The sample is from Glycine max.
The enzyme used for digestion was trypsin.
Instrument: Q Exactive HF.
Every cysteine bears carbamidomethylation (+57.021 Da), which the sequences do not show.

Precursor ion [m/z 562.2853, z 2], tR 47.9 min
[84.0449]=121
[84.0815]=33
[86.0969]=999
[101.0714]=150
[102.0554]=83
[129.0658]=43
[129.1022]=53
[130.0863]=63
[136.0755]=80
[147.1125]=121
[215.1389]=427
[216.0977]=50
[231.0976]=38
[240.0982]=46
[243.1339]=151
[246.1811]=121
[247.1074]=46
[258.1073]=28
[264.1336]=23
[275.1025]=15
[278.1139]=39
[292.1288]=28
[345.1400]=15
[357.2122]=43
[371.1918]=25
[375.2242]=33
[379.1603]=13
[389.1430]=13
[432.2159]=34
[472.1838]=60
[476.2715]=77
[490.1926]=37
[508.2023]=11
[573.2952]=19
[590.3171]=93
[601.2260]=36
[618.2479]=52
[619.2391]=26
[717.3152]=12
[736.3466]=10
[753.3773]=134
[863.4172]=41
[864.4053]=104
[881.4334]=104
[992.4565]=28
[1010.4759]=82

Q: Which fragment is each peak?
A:
y1 +K	147.1125
y2 +V	246.1811
y3 +E	375.2242
y4 +T	476.2715
y5 +N	590.3171
y6 +Y	753.3773
y7 +Q	881.4334
y8 +E	1010.4759
b2 +IE	243.1339
b3 +Q	371.1918
y1-H2O	129.1022
y1-NH3	130.0863
y3-H2O	357.2122
y6-NH3	736.3466
y7-H2O	863.4172
y7-NH3	864.4053
y7-H2O++	432.2159
a2	215.1389
internal NT	216.0977
internal TE	231.0976
internal EQ-H2O	240.0982
internal EQ	258.1073
internal QY-CO	264.1336
internal YN	278.1139
internal QY	292.1288
internal NTE	345.1400
internal YNT	379.1603
internal YNTE	508.2023
immonium E-H2O	84.0449
immonium K-NH3	84.0815
immonium L/I	86.0969
immonium Q	101.0714
immonium E	102.0554
immonium Y	136.0755

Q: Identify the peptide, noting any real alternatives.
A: IEQYNTEVK - 99%

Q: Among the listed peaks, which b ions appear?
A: b2 and b3.